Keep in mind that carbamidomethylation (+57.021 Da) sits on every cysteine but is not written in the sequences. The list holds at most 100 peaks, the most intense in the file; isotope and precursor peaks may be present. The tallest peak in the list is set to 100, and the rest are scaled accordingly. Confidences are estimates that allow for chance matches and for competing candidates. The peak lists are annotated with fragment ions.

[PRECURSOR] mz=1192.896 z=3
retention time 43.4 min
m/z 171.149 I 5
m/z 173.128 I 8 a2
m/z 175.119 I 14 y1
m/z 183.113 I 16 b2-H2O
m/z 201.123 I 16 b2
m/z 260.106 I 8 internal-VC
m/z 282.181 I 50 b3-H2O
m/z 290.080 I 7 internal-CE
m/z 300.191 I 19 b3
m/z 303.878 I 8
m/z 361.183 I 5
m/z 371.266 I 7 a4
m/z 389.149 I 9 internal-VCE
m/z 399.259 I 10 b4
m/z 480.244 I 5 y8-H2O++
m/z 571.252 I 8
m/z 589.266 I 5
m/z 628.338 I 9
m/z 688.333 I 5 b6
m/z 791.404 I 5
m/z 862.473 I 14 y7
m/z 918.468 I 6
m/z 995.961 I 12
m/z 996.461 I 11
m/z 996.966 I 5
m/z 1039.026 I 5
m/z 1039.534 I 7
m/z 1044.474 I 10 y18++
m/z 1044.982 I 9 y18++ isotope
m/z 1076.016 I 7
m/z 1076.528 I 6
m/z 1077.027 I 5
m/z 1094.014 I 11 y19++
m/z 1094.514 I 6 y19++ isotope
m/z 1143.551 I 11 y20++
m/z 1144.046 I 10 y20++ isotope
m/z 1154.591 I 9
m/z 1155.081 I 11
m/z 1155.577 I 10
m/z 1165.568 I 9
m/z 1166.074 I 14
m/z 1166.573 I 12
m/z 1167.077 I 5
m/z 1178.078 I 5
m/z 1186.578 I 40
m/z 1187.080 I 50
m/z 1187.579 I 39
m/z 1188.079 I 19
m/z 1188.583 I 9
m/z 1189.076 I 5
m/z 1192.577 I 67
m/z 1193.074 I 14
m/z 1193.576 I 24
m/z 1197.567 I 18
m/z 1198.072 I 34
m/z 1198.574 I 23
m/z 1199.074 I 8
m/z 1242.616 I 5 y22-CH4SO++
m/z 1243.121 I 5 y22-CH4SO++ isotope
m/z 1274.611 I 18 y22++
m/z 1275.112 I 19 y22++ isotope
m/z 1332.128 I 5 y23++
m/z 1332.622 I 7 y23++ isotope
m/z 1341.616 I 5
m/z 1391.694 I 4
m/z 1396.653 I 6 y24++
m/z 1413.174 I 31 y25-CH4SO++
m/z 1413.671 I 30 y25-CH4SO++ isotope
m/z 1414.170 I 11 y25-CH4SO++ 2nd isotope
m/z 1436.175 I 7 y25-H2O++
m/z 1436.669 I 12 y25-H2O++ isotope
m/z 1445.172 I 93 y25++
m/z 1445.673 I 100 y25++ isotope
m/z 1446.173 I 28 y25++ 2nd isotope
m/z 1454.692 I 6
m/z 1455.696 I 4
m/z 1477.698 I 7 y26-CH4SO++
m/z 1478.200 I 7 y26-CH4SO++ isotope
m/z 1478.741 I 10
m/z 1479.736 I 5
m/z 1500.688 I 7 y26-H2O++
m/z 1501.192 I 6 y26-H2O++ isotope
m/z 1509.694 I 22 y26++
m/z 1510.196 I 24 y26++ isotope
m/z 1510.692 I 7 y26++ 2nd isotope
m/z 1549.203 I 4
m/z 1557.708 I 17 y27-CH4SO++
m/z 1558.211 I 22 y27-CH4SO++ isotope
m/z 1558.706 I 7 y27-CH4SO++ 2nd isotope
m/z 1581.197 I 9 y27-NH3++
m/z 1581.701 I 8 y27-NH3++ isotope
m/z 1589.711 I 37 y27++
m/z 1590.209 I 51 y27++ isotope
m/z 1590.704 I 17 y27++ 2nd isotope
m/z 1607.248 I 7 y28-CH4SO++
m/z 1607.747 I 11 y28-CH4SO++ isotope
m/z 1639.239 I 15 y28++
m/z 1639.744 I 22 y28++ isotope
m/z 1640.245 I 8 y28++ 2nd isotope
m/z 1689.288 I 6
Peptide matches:
1. VTVVCEPEDYVVVSTEM(ox)QSSESKDTSLETRR (90%)
Calculated mass: 3575.6607 Da
Explained intensity: 62%
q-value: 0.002
Protein: Bifunctional purine biosynthesis protein ATIC (ATIC, P31939)
Residues whose order the peaks leave open: V1-T2, Y10-V11, S14-D24, T25-R30

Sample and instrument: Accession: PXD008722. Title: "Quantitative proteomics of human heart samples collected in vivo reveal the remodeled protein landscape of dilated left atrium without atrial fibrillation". Sample species: Homo sapiens. Sample details: material: right atrium biopsy; clinical group: mitral valve regurgitation; fraction: 1. Cleavage enzyme: trypsin. Fragment spectra were generated by HCD and measured on Q Exactive.